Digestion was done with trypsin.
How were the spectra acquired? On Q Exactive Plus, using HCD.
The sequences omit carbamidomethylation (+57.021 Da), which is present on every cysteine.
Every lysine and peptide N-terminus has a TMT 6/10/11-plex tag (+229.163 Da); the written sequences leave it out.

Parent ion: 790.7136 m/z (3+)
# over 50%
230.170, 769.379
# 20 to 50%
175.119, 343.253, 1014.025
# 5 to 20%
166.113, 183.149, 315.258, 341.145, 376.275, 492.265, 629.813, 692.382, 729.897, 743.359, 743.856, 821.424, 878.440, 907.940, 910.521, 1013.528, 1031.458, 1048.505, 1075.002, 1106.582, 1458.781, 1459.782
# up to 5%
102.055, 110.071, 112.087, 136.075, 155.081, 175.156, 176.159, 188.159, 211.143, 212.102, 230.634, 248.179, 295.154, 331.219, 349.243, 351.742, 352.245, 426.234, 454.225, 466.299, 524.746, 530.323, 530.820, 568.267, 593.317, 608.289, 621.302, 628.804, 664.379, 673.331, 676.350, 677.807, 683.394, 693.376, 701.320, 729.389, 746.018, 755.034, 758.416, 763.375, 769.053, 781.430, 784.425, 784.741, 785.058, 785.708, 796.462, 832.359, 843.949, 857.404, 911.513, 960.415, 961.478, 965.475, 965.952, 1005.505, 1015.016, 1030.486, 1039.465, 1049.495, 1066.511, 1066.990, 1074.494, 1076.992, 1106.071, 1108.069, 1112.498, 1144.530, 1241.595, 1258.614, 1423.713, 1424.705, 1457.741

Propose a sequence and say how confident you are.
FDTVEGM[+15.9949]SPLAQMEEERR
ID confidence: high
Also possible: none

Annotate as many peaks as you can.
ion	m/z
imm. E	102.055
imm. R-NH3	112.087
y2(2+)	166.113
y1	175.119
whole tag	230.170
y3(2+)	230.634
y4(2+)	295.154
y2	331.219
a1	349.243
b2	492.265
y8(2+)	524.746
b3	593.317
y10-NH3(2+)	621.302
y10(2+)	629.813
y11(2+)	673.331
b4	692.382
y5-NH3	701.320
precursor-CH4SO(3+)	769.379
b5	821.424
y6-NH3	832.359
b6	878.440
y7-NH3	960.415
b7-CH4SO	961.478
y8-H2O	1030.486
y8-NH3	1031.458
b8	1112.498
y9-NH3	1144.530
y10-NH3	1241.595
y10	1258.614
b12-CH4SO	1457.741

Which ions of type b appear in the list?
b2, b3, b4, b5, b6 and b8.